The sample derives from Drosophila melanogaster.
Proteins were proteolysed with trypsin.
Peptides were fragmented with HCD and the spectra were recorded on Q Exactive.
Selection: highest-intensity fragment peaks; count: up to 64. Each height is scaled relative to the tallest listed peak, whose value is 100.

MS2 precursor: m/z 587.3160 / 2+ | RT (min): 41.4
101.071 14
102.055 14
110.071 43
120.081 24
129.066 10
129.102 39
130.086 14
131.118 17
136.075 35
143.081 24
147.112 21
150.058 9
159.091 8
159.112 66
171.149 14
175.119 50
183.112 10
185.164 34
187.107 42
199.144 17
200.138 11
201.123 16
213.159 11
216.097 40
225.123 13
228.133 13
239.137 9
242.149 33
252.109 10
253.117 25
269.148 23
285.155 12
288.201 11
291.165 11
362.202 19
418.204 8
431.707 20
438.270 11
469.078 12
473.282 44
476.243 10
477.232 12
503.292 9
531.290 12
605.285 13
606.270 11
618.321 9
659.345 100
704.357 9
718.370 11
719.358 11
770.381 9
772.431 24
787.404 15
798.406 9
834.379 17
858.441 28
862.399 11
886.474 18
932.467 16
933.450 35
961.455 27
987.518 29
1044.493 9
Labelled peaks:
  175.119 y1+
  473.282 y4+
  659.345 y6+
  772.431 y7+
  886.474 y8+
  987.518 y9+
  187.107 b2+
  159.112 a2+
Peptide: SVTNIADINAR
Chance of being right: 0.99
Molecular formula: C48H84N16O18; Monoisotopic mass: 1172.6149 Da; Mass error: +2.1 ppm; Bonds covered: 6 of 10; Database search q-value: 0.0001; Source protein: Nuclear pore complex protein Nup98-Nup96 (Nup98-96, Q9VCH5); Residues: 1848-1858; Organism: Drosophila melanogaster